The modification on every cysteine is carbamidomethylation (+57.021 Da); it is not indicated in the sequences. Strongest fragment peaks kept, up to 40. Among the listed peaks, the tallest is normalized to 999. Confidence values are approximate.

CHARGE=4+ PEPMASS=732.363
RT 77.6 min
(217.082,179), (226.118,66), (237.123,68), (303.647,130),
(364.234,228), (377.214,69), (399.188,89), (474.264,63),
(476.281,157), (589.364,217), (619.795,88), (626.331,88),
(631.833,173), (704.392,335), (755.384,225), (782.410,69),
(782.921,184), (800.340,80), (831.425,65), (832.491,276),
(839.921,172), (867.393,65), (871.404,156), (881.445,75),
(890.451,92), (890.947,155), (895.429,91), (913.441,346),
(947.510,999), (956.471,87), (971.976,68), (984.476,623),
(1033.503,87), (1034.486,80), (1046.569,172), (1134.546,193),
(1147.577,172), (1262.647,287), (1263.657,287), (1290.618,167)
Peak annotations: 217.082 -> int. TD; 364.234 -> b3; 377.214 -> y3; 474.264 -> y8++; 476.281 -> y4; 589.364 -> y5; 626.331 -> b5; 631.833 -> y11++; 704.392 -> y6; 755.384 -> b6; 782.410 -> y14++; 831.425 -> y15-NH3++; 832.491 -> y7; 839.921 -> y15++; 881.445 -> y16-H2O++; 890.451 -> y16++; 890.947 -> y16++ M+1; 895.429 -> b8-H2O; 913.441 -> b8; 947.510 -> y8; 971.976 -> y17++; 984.476 -> b9; 1046.569 -> y9; 1262.647 -> y11; 1263.657 -> y11 M+1
Possible sequences: {"ILHFDETGAYTDTSIDTVN(deam)KDIVTTR": "99%"}
Modifications: deamidation on N19
Calculated mass: 2925.4244 Da
Share of listed intensity explained: 76%
Cleavages seen: 16 of 25
Source protein: Glucosyltransferase-I (gtfB, P08987)
Location: 190-215
Organism: Streptococcus mutans
Order not shown by the fragments: I1-H3, F4-D5, T7-G8, T13-I15, D16-T17, T24-R26

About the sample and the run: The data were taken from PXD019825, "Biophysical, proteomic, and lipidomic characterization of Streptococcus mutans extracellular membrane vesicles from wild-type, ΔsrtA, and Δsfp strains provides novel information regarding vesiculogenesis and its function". The sample comes from Streptococcus mutans serotype C. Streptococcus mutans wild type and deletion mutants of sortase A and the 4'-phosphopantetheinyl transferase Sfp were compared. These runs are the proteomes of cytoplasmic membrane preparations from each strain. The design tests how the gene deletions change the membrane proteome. The peptides result from digestion with trypsin. Spectra were acquired on Q Exactive HF.